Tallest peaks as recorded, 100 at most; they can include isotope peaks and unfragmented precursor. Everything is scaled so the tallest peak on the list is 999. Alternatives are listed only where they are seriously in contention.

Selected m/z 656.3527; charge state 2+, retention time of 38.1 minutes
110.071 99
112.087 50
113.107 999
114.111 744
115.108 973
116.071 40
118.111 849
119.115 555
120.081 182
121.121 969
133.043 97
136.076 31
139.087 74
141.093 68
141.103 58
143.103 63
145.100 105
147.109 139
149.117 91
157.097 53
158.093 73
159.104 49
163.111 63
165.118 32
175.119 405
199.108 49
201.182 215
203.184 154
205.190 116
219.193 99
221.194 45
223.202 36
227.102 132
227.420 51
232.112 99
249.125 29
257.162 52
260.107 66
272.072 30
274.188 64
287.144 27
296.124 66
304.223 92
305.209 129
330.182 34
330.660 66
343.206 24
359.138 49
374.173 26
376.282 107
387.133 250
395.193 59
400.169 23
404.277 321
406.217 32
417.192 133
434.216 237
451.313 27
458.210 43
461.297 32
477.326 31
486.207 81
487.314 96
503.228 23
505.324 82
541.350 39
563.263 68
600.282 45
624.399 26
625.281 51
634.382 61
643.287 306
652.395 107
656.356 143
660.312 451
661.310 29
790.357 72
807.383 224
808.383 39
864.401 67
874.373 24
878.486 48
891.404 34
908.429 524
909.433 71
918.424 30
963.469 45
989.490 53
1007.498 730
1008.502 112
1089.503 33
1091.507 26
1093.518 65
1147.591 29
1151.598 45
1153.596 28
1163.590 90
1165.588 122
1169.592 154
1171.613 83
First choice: [+304.2054]-VTFPEC[+57.0215]VR
Reliability: near certain, 99%
Formula: C51[13C]7H94N15[15N]O16S; Calculated monoisotopic mass: 1310.6960 Da; Mass error: -3.9 ppm; Intensity explained: 69%; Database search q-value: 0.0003; Measured neutral mass: 1310.691 Da; Stretches of unproven order: none
Marked peaks:
112.087  imm. R-NH3
113.107  reporter
114.111  reporter
115.108  reporter
118.111  reporter
119.115  reporter
121.121  reporter
133.043  imm. C(cam)
158.093  y(1)-NH3+
175.119  y(1)+
199.108  PE-CO internal
227.102  PE internal
232.112  C[+57.0215]V-CO internal
249.125  TF internal
257.162  y(2)-NH3+
260.107  C[+57.0215]V internal
274.188  y(2)+
330.660  y(5)++
374.173  FPE internal
376.282  a(1)+
387.133  PEC[+57.0215] internal
395.193  y(6)-H2O++
404.277  b(1)+
417.192  y(3)-NH3+
434.216  y(3)+
477.326  a(2)+
487.314  b(2)-H2O+
505.324  b(2)+
563.263  y(4)+
624.399  a(3)+
634.382  b(3)-H2O+
643.287  y(5)-NH3+
652.395  b(3)+
656.356  prec++
660.312  y(5)+
661.310  y(5)+ iso1
790.357  y(6)-NH3+
807.383  y(6)+
808.383  y(6)+ iso1
878.486  b(5)+
891.404  y(7)-NH3+
908.429  y(7)+
909.433  y(7)+ iso1

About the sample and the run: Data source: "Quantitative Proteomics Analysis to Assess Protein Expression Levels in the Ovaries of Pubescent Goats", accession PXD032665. The sample under study is from Capra hircus. The sample: strain: Anhui white goat; material: ovary; itraq mix: prepubertal and pubertal ovaries. For digestion, trypsin was used. Spectra were acquired on Q Exactive HF.